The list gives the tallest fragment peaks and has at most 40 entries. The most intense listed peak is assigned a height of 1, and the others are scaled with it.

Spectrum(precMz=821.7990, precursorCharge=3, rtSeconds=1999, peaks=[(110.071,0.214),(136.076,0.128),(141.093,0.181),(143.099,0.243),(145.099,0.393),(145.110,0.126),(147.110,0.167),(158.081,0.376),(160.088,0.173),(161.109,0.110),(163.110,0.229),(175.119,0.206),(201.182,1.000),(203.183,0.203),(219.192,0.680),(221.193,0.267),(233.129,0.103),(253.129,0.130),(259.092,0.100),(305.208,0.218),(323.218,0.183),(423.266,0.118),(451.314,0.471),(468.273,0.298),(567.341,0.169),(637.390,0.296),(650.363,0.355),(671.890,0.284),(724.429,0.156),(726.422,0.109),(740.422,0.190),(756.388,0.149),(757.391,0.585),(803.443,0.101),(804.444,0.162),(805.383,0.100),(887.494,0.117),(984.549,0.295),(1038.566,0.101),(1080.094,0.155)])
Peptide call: [iTRAQ8plex]-YVLK[iTRAQ8plex]DDHPYC[Carbamidomethyl]IK[iTRAQ8plex], 99%
Monoisotopic mass: 2462.3760 Da; Mass error: -0.3 ppm; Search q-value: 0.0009; Protein match: Four and a half LIM domains protein 2 (C7M84_008844, A0A3R7P1C7); Protein positions: 299-310; Protein's organism: Penaeus vannamei; Observed mass: 2462.375 Da; Residues the ladder does not order: L3-D6, C10-I11
Fragment ions: y1 451.31 | b1 468.27 | y5 984.55 | b6^2+ 671.89 | tag ion 305.21 | immonium H 110.07 | b7^2+ 740.42 | b2 567.34 | y3 724.43 | immonium Y 136.08 | y4 887.49

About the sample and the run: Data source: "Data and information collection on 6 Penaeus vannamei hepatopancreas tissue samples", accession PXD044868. Organism of origin: Penaeus vannamei. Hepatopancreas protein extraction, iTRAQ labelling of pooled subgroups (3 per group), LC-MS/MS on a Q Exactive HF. Sample conditions: material: hepatopancreas; treatment: white spot syndrome virus infection; time: 12 h post infection. Proteins were proteolysed with trypsin. Measurements were performed with Q Exactive HF as the instrument.